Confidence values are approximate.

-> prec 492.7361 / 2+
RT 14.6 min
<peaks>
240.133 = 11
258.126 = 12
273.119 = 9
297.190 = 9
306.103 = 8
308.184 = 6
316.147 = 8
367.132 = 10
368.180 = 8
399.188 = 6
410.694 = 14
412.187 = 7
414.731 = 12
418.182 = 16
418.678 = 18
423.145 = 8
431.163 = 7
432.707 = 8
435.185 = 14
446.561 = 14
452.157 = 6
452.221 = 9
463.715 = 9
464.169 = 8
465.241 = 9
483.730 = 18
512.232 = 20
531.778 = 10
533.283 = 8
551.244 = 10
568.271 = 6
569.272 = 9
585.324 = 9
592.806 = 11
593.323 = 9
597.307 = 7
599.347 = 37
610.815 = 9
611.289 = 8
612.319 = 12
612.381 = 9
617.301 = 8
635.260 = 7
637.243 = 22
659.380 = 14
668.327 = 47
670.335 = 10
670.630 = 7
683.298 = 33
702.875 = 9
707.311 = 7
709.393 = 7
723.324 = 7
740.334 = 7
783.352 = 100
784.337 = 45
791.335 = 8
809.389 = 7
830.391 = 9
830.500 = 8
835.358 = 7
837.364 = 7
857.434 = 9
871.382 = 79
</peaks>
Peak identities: y4 568.271 | y5 683.298 | y6 784.337 | y7 871.382 | y4-NH3 551.244 | b4-H2O 399.188 | precursor-H2O++ 483.730
Shortlist:
#1 ISTDEYTR - 99%
Mods: none | Bond coverage: 4 of 7 | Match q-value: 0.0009 | Residues the ladder does not order: E5-R8

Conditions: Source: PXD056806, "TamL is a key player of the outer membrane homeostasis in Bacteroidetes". Species of origin: Flavobacterium johnsoniae. The sample: medium: CYE medium. Digestion protease: trypsin. Acquisition was done on timsTOF Pro.